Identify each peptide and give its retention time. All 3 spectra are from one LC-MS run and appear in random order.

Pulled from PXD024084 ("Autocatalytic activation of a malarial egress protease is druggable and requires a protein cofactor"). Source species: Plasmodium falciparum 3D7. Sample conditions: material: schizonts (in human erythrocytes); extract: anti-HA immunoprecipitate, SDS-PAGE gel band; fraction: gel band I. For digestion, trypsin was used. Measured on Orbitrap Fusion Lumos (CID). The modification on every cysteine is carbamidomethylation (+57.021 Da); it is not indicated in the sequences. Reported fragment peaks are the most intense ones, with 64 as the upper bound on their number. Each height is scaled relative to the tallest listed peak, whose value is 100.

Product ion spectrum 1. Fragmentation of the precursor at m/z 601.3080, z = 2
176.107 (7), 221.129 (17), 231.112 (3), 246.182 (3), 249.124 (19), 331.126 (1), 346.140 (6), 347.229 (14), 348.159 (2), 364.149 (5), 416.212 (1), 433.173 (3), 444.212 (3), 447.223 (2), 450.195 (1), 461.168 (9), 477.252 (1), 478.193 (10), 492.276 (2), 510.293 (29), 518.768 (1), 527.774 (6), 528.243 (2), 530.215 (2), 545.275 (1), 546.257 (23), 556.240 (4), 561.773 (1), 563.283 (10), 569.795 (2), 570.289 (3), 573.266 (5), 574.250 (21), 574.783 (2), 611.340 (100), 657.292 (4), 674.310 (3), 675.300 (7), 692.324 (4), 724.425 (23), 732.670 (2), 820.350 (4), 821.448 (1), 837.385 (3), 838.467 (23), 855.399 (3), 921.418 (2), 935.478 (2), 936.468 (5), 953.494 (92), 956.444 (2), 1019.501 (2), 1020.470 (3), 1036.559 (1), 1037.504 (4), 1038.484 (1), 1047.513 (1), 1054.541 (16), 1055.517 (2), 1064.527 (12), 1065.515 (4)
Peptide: FTDNITYTVK
Assignment confidence: very strong, 99%
Assignments: 221.13 a2+, 231.11 b2-H2O+, 246.18 y2+, 249.12 b2+, 331.13 internal TDN, 346.14 b3-H2O+, 347.23 y3+, 364.15 b3+, 444.21 internal TDNI, 450.20 a4+, 461.17 b4-NH3+, 477.25 y8++, 478.19 b4+, 510.29 y4+, 518.77 y9-H2O++, 527.77 y9++, 573.27 b5-H2O+, 574.25 b5-NH3+, 611.34 y5+, 674.31 b6-H2O+, 675.30 b6-NH3+, 692.32 b6+, 724.43 y6+, 821.45 y7-NH3+, 837.39 b7-H2O+, 838.47 y7+, 935.48 y8-H2O+, 936.47 y8-NH3+, 953.49 y8+, 956.44 b8+, 1037.50 b9-H2O+, 1038.48 b9-NH3+, 1054.54 y9+
tR = 45.5 min

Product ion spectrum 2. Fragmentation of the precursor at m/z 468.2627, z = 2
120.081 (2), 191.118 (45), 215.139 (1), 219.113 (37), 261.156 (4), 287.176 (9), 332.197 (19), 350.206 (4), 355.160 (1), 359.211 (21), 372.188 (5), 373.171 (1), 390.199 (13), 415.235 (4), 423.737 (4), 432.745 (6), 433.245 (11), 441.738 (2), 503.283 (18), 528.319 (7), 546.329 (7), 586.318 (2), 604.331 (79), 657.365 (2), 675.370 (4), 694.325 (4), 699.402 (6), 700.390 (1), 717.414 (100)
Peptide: AFITLENK
Assignment confidence: very strong, 99%
Assignments: 120.08 immonium F, 191.12 a2+, 215.14 internal IT, 219.11 b2+, 261.16 y2+, 332.20 b3+, 350.21 y6-H2O++, 359.21 y6++, 372.19 y3-H2O+, 373.17 y3-NH3+, 390.20 y3+, 415.24 b4-H2O+, 423.74 y7-H2O++, 432.75 y7++, 433.25 b4+, 503.28 y4+, 528.32 b5-H2O+, 546.33 b5+, 586.32 y5-H2O+, 604.33 y5+, 657.37 b6-H2O+, 675.37 b6+, 699.40 y6-H2O+, 700.39 y6-NH3+, 717.41 y6+
tR = 45.3 min

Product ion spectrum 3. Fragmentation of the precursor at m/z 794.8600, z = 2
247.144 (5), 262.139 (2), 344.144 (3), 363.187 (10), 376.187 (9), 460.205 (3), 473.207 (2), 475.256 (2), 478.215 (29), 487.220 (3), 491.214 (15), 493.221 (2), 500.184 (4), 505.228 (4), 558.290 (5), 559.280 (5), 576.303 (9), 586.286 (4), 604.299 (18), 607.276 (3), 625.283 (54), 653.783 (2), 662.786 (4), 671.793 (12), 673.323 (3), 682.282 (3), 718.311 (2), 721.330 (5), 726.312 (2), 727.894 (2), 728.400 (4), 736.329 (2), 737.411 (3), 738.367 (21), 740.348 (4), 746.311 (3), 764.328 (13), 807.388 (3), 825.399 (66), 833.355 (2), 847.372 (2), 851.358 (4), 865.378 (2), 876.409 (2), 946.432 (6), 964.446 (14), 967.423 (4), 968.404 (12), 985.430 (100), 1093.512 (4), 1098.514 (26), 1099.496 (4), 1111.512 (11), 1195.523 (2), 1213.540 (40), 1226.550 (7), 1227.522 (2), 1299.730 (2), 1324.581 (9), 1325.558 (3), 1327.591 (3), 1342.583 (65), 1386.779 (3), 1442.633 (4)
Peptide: FVEDLCSLFDTDK
Assignment confidence: very strong, 99%
Assignments: 247.14 b2+, 262.14 y2+, 344.14 internal VED, 363.19 y3+, 376.19 b3+, 460.21 y4-H2O+, 473.21 b4-H2O+, 478.22 y4+, 491.21 b4+, 493.22 y8++, 576.30 a5+, 586.29 b5-H2O+, 604.30 b5+, 607.28 y10++, 625.28 y5+, 662.79 y11-H2O++, 671.79 y11++, 721.33 y12++, 736.33 a6+, 738.37 y6+, 746.31 b6-H2O+, 764.33 b6+, 807.39 y7-H2O+, 825.40 y7+, 833.36 b7-H2O+, 851.36 b7+, 946.43 b8-H2O+, 964.45 b8+, 967.42 y8-H2O+, 968.40 y8-NH3+, 985.43 y8+, 1093.51 b9-H2O+, 1098.51 y9+, 1111.51 b9+, 1195.52 y10-H2O+, 1213.54 y10+, 1226.55 b10+, 1324.58 y11-H2O+, 1325.56 y11-NH3+, 1327.59 b11+, 1342.58 y11+
tR = 71.6 min